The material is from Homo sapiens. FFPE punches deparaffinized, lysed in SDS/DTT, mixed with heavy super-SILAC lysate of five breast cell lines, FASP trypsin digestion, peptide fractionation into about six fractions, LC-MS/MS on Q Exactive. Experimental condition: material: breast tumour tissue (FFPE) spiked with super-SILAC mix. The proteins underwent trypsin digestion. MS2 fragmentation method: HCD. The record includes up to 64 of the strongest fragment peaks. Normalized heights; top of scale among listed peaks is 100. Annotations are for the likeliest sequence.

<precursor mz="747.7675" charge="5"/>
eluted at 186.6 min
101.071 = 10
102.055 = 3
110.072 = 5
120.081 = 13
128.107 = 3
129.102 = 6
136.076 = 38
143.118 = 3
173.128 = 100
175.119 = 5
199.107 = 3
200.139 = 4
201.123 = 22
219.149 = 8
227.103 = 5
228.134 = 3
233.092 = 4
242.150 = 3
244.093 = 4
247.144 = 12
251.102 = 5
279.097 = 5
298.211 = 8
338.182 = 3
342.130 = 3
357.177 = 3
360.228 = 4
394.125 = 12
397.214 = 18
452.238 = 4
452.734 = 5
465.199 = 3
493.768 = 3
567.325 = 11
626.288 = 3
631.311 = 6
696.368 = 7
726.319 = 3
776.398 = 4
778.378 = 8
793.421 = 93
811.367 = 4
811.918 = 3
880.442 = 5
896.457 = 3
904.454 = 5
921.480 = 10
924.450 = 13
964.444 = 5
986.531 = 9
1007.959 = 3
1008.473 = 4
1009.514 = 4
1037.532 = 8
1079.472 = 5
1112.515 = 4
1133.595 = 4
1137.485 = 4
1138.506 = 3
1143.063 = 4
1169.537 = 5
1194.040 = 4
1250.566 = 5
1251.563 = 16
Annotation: 173.128 is a2; 793.421 is y6; 136.076 is imm Y; 201.123 is b2; 397.214 is y6^2; 394.125 is int YDD; 567.325 is y4; 921.480 is y7; 101.071 is imm Q; 696.368 is y5; 279.097 is int YD; 175.119 is y1; 110.072 is imm H; 452.734 is y7-NH3^2; 904.454 is y7-NH3; 227.103 is int PE; 880.442 is y14^2; 251.102 is int YD-CO; 200.139 is int NL-CO; 1143.063 is y19^2; 776.398 is y6-NH3; 452.238 is y7-H2O^2; 244.093 is int EN; 242.150 is int LQ; 199.107 is int PE-CO; 102.055 is imm E; 342.130 is int PED; 338.182 is y2; 228.134 is int NL; 811.918 is y13^2; 357.177 is int IEN
Top candidate: SLYDDVDTGEKNLPEDAIHTMIENLQPETKYR 0.90
Error: +6.1 ppm | Species: Homo sapiens | Precursor neutral mass: 3733.801 Da | Residues the ladder does not order: S1-L2, Y3-L13, P14-I18, T20-L25, T29-K30